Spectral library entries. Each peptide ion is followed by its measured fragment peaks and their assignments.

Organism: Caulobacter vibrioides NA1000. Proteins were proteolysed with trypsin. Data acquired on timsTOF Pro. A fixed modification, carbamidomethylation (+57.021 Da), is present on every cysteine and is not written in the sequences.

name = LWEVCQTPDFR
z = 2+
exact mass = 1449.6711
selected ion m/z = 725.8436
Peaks
240.132=8%
269.197=5%
272.175=34% <a2>
289.114=6%
300.169=72% <b2>
322.183=33% <y2>
364.152=7%
372.129=6%
386.674=5%
398.712=5%
412.260=13%
415.193=11%
426.232=6%
429.214=60% <b3>
453.196=8% <y7-H2O 2+>
459.709=7%
462.206=10% <y7 2+>
464.185=6%
496.253=6%
516.226=5%
528.281=32% <b4>
534.266=100% <y4>
554.238=6%
558.739=5%
560.807=8%
561.258=6%
599.808=6%
635.316=43% <y5>
651.780=8%
658.357=9%
659.781=7%
660.792=15% <y10-NH3 2+>
661.670=6%
669.376=14%
682.872=6%
687.291=5%
688.301=9%
708.361=5%
713.425=6%
741.329=5%
763.373=39% <y6>
781.301=5%
812.500=6%
834.914=7%
882.523=9%
882.988=13%
884.993=7%
887.476=8%
903.418=5%
917.418=6% <b7>
923.404=65% <y7>
925.407=37%
925.947=7%
959.548=9%
1003.058=9%
1022.466=84% <y8>
1022.508=11%
1024.445=7%
1037.543=9%
1039.083=10%
1054.613=9%
1113.479=5%
1151.513=59% <y9>
1337.600=18% <y10>
P(correct): 99%

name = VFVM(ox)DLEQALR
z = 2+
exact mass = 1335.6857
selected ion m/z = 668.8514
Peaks
219.148=52% <a2>
230.087=7%
247.141=15% <b2>
249.147=6%
330.179=7%
332.195=5%
346.208=10% <b3>
347.217=5%
359.240=29% <y3>
362.138=48% <internal-VM(ox)D>
374.242=6%
394.187=9%
442.219=6%
453.280=6%
457.230=5%
464.247=22% <y8-CH4SO 2+>
470.276=8% <y4-NH3>
487.238=5% <y8-H2O 2+>
487.301=54% <y4>
487.744=9% <y8-NH3 2+>
488.282=6%
493.254=7% <b4>
496.252=5% <y8 2+>
496.267=5%
505.179=5%
509.211=5% <internal-FVM(ox)D>
510.211=8%
536.772=8% <y9-H2O 2+>
545.787=24% <y9 2+>
574.315=5%
576.859=8%
599.320=8% <y5-NH3>
607.254=6%
616.340=54% <y5>
629.352=5%
629.396=8%
640.300=7%
659.850=5% <parent-H2O 2+>
660.395=6%
670.871=6%
729.427=32% <y6>
739.404=6%
758.446=5%
768.083=7%
803.365=5%
826.435=10% <y7-H2O>
827.420=10% <y7-NH3>
829.470=12%
844.452=100% <y7>
847.459=5%
900.460=5%
904.535=8%
927.487=39% <y8-CH4SO>
942.558=14%
949.445=8%
991.482=20%
991.492=90% <y8>
1026.560=64% <y9-CH4SO>
1090.558=66% <y9>
1091.557=100%
1092.521=5%
1173.628=26% <y10-CH4SO>
1237.629=29% <y10>
1273.709=24%
P(correct): 99%